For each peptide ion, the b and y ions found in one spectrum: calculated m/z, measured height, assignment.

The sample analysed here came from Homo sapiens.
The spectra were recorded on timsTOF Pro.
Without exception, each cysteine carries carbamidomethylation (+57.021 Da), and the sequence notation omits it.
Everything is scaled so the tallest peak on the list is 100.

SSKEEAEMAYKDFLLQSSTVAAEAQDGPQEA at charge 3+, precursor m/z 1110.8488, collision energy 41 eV
432.209	56	b4
501.230	93	y5
561.251	98	b5
616.257	89	y6
744.316	61	y7
758.835	80	b13++
815.353	9	y8
815.377	81	b14++
871.919	51	b15++
892.372	57	b8
935.948	73	b16++
944.396	100	y9
979.464	60	b17++
1015.433	67	y10
1086.470	54	y11
1123.038	85	b20++
1158.557	75	b21++
1369.594	47	b12
1444.169	30	b27++
1460.650	25	y15
1588.708	39	y16

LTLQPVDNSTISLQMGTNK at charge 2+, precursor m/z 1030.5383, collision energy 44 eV
328.223	49	b3
456.282	100	b4
652.403	61	b6
678.324	34	y6
878.440	59	y8
968.505	77	b9
1179.604	47	y11
1182.636	45	b11
1293.647	44	y12

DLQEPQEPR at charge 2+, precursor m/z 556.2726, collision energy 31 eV
272.172	71	y2
357.177	54	b3
401.214	82	y3
486.219	71	b4
529.273	87	y4
626.326	100	y5
755.368	28	y6
883.427	33	y7